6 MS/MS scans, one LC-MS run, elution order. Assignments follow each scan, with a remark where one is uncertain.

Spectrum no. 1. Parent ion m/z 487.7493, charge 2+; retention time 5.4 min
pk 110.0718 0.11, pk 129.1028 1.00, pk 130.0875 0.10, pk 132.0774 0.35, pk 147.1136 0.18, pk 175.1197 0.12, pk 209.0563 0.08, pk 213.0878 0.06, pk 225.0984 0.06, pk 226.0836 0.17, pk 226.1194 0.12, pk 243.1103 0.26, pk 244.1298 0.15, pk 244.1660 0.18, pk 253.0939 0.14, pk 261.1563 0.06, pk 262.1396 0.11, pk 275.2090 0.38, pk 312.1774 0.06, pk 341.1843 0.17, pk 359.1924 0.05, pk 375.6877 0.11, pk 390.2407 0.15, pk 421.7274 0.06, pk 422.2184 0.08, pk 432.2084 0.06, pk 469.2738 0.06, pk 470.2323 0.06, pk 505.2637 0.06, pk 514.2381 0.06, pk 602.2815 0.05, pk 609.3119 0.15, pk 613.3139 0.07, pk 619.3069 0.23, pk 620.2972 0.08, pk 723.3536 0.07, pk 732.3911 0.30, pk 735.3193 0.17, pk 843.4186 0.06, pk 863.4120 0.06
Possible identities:
#1 NQINDKDK, almost certain, 99%
Molecular formula: C39H67N13O16
Precursor error: +1.2 ppm
Explained intensity: 53%
Bond coverage: 6 of 7
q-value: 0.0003
Fragment matches:
pk 110.0718 0.11 "n/a", pk 129.1028 1.00 "y1-H2O", pk 130.0875 0.10 "y1-NH3", pk 132.0774 0.35 "n/a", pk 147.1136 0.18 "y1", pk 175.1197 0.12 "n/a", pk 209.0563 0.08 "n/a", pk 213.0878 0.06 "n/a", pk 225.0984 0.06 "b2-H2O", pk 226.0836 0.17 "b2-NH3", pk 226.1194 0.12 "n/a", pk 243.1103 0.26 "b2", pk 244.1298 0.15 "y2-H2O", pk 244.1660 0.18 "n/a", pk 253.0939 0.14 "n/a", pk 261.1563 0.06 "n/a", pk 262.1396 0.11 "y2", pk 275.2090 0.38 "n/a", pk 312.1774 0.06 "n/a", pk 341.1843 0.17 "n/a", pk 359.1924 0.05 "n/a", pk 375.6877 0.11 "n/a", pk 390.2407 0.15 "y3", pk 421.7274 0.06 "y7-H2O++", pk 422.2184 0.08 "y7-NH3++", pk 432.2084 0.06 "n/a", pk 469.2738 0.06 "n/a", pk 470.2323 0.06 "b4", pk 505.2637 0.06 "y4", pk 514.2381 0.06 "n/a", pk 602.2815 0.05 "y5-NH3", pk 609.3119 0.15 "n/a", pk 613.3139 0.07 "n/a", pk 619.3069 0.23 "y5", pk 620.2972 0.08 "n/a", pk 723.3536 0.07 "n/a", pk 732.3911 0.30 "y6", pk 735.3193 0.17 "n/a", pk 843.4186 0.06 "y7-NH3", pk 863.4120 0.06 "n/a"

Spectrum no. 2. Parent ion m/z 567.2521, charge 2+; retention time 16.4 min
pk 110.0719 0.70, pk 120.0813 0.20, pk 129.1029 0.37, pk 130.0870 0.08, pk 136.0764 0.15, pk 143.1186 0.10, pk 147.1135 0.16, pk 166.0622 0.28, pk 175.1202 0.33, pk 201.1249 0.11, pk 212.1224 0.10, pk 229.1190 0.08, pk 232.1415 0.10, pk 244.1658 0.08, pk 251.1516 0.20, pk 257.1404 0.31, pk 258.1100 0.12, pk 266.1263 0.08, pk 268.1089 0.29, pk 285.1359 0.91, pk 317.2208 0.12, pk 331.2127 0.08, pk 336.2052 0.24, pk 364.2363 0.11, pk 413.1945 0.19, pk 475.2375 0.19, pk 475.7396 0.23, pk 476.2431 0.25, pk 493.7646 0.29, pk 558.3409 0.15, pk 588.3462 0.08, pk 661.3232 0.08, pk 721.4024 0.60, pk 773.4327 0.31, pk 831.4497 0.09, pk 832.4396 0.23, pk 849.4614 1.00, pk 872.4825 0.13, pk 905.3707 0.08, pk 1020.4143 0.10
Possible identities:
#1 LDDEGDNIDK, highly likely, 90%
Molecular formula: C45H72N12O22
Precursor error: +1.1 ppm
Explained intensity: 11%
Bond coverage: 4 of 9
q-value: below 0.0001
Fragment matches:
pk 110.0719 0.70 "n/a", pk 120.0813 0.20 "n/a", pk 129.1029 0.37 "y1-H2O", pk 130.0870 0.08 "y1-NH3", pk 136.0764 0.15 "n/a", pk 143.1186 0.10 "n/a", pk 147.1135 0.16 "y1", pk 166.0622 0.28 "n/a", pk 175.1202 0.33 "n/a", pk 201.1249 0.11 "a2", pk 212.1224 0.10 "n/a", pk 229.1190 0.08 "b2", pk 232.1415 0.10 "n/a", pk 244.1658 0.08 "n/a", pk 251.1516 0.20 "n/a", pk 257.1404 0.31 "n/a", pk 258.1100 0.12 "n/a", pk 266.1263 0.08 "n/a", pk 268.1089 0.29 "n/a", pk 285.1359 0.91 "n/a", pk 317.2208 0.12 "n/a", pk 331.2127 0.08 "n/a", pk 336.2052 0.24 "n/a", pk 364.2363 0.11 "n/a", pk 413.1945 0.19 "n/a", pk 475.2375 0.19 "n/a", pk 475.7396 0.23 "n/a", pk 476.2431 0.25 "n/a", pk 493.7646 0.29 "n/a", pk 558.3409 0.15 "n/a", pk 588.3462 0.08 "n/a", pk 661.3232 0.08 "y6", pk 721.4024 0.60 "n/a", pk 773.4327 0.31 "n/a", pk 831.4497 0.09 "n/a", pk 832.4396 0.23 "n/a", pk 849.4614 1.00 "n/a", pk 872.4825 0.13 "n/a", pk 905.3707 0.08 "n/a", pk 1020.4143 0.10 "y9"

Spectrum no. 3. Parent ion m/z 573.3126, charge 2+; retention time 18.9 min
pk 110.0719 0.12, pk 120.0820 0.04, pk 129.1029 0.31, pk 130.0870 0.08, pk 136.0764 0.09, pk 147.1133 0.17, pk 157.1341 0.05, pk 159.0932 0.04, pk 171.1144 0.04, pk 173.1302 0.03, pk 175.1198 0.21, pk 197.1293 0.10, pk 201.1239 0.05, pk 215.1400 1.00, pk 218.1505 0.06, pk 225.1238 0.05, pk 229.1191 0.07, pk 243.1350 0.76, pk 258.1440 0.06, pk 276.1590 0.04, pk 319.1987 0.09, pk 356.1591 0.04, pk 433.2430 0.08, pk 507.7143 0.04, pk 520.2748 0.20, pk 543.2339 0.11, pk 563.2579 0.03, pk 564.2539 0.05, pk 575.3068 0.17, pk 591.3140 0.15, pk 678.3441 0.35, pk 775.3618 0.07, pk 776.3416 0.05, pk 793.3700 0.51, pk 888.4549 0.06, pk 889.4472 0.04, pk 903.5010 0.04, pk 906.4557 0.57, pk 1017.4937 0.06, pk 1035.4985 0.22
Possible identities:
#1 EIAQLSQTQK, highly likely, 90%
Molecular formula: C48H84N14O18
Precursor error: +1.6 ppm
Explained intensity: 42%
Bond coverage: 3 of 9
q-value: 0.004
Fragment matches:
pk 110.0719 0.12 "n/a", pk 120.0820 0.04 "n/a", pk 129.1029 0.31 "y1-H2O", pk 130.0870 0.08 "y1-NH3", pk 136.0764 0.09 "n/a", pk 147.1133 0.17 "y1", pk 157.1341 0.05 "n/a", pk 159.0932 0.04 "n/a", pk 171.1144 0.04 "n/a", pk 173.1302 0.03 "n/a", pk 175.1198 0.21 "n/a", pk 197.1293 0.10 "n/a", pk 201.1239 0.05 "n/a", pk 215.1400 1.00 "a2", pk 218.1505 0.06 "n/a", pk 225.1238 0.05 "b2-H2O", pk 229.1191 0.07 "n/a", pk 243.1350 0.76 "b2", pk 258.1440 0.06 "y2-NH3", pk 276.1590 0.04 "n/a", pk 319.1987 0.09 "n/a", pk 356.1591 0.04 "n/a", pk 433.2430 0.08 "n/a", pk 507.7143 0.04 "n/a", pk 520.2748 0.20 "n/a", pk 543.2339 0.11 "n/a", pk 563.2579 0.03 "n/a", pk 564.2539 0.05 "n/a", pk 575.3068 0.17 "n/a", pk 591.3140 0.15 "y5", pk 678.3441 0.35 "n/a", pk 775.3618 0.07 "n/a", pk 776.3416 0.05 "n/a", pk 793.3700 0.51 "n/a", pk 888.4549 0.06 "n/a", pk 889.4472 0.04 "n/a", pk 903.5010 0.04 "y8", pk 906.4557 0.57 "n/a", pk 1017.4937 0.06 "n/a", pk 1035.4985 0.22 "n/a"

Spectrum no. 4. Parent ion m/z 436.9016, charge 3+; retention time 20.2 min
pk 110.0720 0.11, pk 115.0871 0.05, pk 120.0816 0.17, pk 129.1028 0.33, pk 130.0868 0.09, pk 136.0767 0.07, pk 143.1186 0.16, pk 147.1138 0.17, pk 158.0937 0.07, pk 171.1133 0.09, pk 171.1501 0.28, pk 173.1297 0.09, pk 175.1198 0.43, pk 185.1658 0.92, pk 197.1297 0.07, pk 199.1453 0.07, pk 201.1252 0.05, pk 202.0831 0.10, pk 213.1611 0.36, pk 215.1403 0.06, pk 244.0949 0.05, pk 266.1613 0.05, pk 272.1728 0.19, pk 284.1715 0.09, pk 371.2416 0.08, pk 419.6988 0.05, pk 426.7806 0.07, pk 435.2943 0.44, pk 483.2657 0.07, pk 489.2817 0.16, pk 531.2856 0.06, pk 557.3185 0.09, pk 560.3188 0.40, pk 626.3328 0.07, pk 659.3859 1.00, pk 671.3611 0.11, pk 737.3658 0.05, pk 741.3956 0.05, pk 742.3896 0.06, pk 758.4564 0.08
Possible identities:
#1 VLQDVQLNDHK, highly likely, 90%
Molecular formula: C56H93N17O19
Precursor error: -0.3 ppm
Explained intensity: 32%
Bond coverage: 4 of 10
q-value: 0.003
Fragment matches:
pk 110.0720 0.11 "imm H", pk 115.0871 0.05 "n/a", pk 120.0816 0.17 "n/a", pk 129.1028 0.33 "y1-H2O", pk 130.0868 0.09 "y1-NH3", pk 136.0767 0.07 "n/a", pk 143.1186 0.16 "n/a", pk 147.1138 0.17 "y1", pk 158.0937 0.07 "n/a", pk 171.1133 0.09 "n/a", pk 171.1501 0.28 "n/a", pk 173.1297 0.09 "n/a", pk 175.1198 0.43 "n/a", pk 185.1658 0.92 "a2", pk 197.1297 0.07 "n/a", pk 199.1453 0.07 "n/a", pk 201.1252 0.05 "n/a", pk 202.0831 0.10 "n/a", pk 213.1611 0.36 "b2", pk 215.1403 0.06 "n/a", pk 244.0949 0.05 "n/a", pk 266.1613 0.05 "y2-H2O", pk 272.1728 0.19 "n/a", pk 284.1715 0.09 "y2", pk 371.2416 0.08 "n/a", pk 419.6988 0.05 "n/a", pk 426.7806 0.07 "n/a", pk 435.2943 0.44 "n/a", pk 483.2657 0.07 "n/a", pk 489.2817 0.16 "n/a", pk 531.2856 0.06 "n/a", pk 557.3185 0.09 "n/a", pk 560.3188 0.40 "n/a", pk 626.3328 0.07 "y5", pk 659.3859 1.00 "n/a", pk 671.3611 0.11 "n/a", pk 737.3658 0.05 "y6-NH3", pk 741.3956 0.05 "n/a", pk 742.3896 0.06 "n/a", pk 758.4564 0.08 "n/a"

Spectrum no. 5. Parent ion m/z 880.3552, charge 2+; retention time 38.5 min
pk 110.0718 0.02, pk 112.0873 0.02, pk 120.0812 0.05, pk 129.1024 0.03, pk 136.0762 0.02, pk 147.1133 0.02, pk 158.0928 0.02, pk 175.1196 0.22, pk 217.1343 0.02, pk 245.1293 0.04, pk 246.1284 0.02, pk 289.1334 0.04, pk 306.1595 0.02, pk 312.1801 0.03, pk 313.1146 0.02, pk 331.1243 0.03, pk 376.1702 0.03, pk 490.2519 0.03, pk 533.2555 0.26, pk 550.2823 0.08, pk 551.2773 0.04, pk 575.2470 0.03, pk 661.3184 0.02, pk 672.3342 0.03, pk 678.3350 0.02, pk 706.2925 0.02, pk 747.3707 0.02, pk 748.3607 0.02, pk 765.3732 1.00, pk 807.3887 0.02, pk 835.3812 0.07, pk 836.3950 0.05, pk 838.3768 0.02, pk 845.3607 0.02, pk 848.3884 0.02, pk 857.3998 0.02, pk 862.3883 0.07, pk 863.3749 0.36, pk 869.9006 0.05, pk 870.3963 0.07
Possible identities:
#1 FNDEFMEQYEDHR, about even, 60%
Fragment matches:
pk 110.0718 0.02 "imm H", pk 112.0873 0.02 "imm R-NH3", pk 120.0812 0.05 "imm F", pk 129.1024 0.03 "n/a", pk 136.0762 0.02 "imm Y", pk 147.1133 0.02 "n/a", pk 158.0928 0.02 "y1-NH3", pk 175.1196 0.22 "y1", pk 217.1343 0.02 "n/a", pk 245.1293 0.04 "n/a", pk 246.1284 0.02 "n/a", pk 289.1334 0.04 "n/a", pk 306.1595 0.02 "n/a", pk 312.1801 0.03 "y2", pk 313.1146 0.02 "n/a", pk 331.1243 0.03 "n/a", pk 376.1702 0.03 "n/a", pk 490.2519 0.03 "n/a", pk 533.2555 0.26 "n/a", pk 550.2823 0.08 "n/a", pk 551.2773 0.04 "n/a", pk 575.2470 0.03 "n/a", pk 661.3184 0.02 "n/a", pk 672.3342 0.03 "n/a", pk 678.3350 0.02 "n/a", pk 706.2925 0.02 "n/a", pk 747.3707 0.02 "n/a", pk 748.3607 0.02 "n/a", pk 765.3732 1.00 "n/a", pk 807.3887 0.02 "n/a", pk 835.3812 0.07 "n/a", pk 836.3950 0.05 "n/a", pk 838.3768 0.02 "n/a", pk 845.3607 0.02 "n/a", pk 848.3884 0.02 "n/a", pk 857.3998 0.02 "n/a", pk 862.3883 0.07 "n/a", pk 863.3749 0.36 "n/a", pk 869.9006 0.05 "n/a", pk 870.3963 0.07 "n/a"

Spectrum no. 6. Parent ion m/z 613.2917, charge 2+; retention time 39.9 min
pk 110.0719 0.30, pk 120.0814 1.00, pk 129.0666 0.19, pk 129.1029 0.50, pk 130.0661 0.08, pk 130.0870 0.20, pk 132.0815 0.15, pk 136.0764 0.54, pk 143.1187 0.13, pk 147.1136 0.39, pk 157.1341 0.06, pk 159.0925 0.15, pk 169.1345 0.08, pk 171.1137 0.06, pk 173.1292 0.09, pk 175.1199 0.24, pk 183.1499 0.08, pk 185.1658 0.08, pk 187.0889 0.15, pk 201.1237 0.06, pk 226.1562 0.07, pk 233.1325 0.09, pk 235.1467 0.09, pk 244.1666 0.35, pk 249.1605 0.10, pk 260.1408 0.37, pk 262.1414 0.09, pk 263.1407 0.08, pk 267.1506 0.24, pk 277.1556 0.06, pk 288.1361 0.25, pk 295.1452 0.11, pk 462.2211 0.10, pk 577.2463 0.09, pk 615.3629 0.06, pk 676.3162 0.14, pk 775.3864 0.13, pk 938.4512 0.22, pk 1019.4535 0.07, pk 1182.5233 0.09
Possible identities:
#1 TWYVVDAEDK, almost certain, 99%
Molecular formula: C56H80N12O19
Precursor error: +2.1 ppm
Explained intensity: 43%
Bond coverage: 7 of 9
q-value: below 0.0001
Fragment matches:
pk 110.0719 0.30 "n/a", pk 120.0814 1.00 "n/a", pk 129.0666 0.19 "n/a", pk 129.1029 0.50 "y1-H2O", pk 130.0661 0.08 "n/a", pk 130.0870 0.20 "y1-NH3", pk 132.0815 0.15 "n/a", pk 136.0764 0.54 "imm Y", pk 143.1187 0.13 "n/a", pk 147.1136 0.39 "y1", pk 157.1341 0.06 "n/a", pk 159.0925 0.15 "imm W", pk 169.1345 0.08 "n/a", pk 171.1137 0.06 "n/a", pk 173.1292 0.09 "n/a", pk 175.1199 0.24 "n/a", pk 183.1499 0.08 "n/a", pk 185.1658 0.08 "n/a", pk 187.0889 0.15 "n/a", pk 201.1237 0.06 "n/a", pk 226.1562 0.07 "n/a", pk 233.1325 0.09 "n/a", pk 235.1467 0.09 "n/a", pk 244.1666 0.35 "n/a", pk 249.1605 0.10 "n/a", pk 260.1408 0.37 "a2", pk 262.1414 0.09 "y2", pk 263.1407 0.08 "n/a", pk 267.1506 0.24 "n/a", pk 277.1556 0.06 "n/a", pk 288.1361 0.25 "b2", pk 295.1452 0.11 "n/a", pk 462.2211 0.10 "y4", pk 577.2463 0.09 "y5", pk 615.3629 0.06 "n/a", pk 676.3162 0.14 "y6", pk 775.3864 0.13 "y7", pk 938.4512 0.22 "y8", pk 1019.4535 0.07 "n/a", pk 1182.5233 0.09 "n/a"

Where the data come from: Proteolytic enzyme: trypsin. Fragmentation mode: HCD.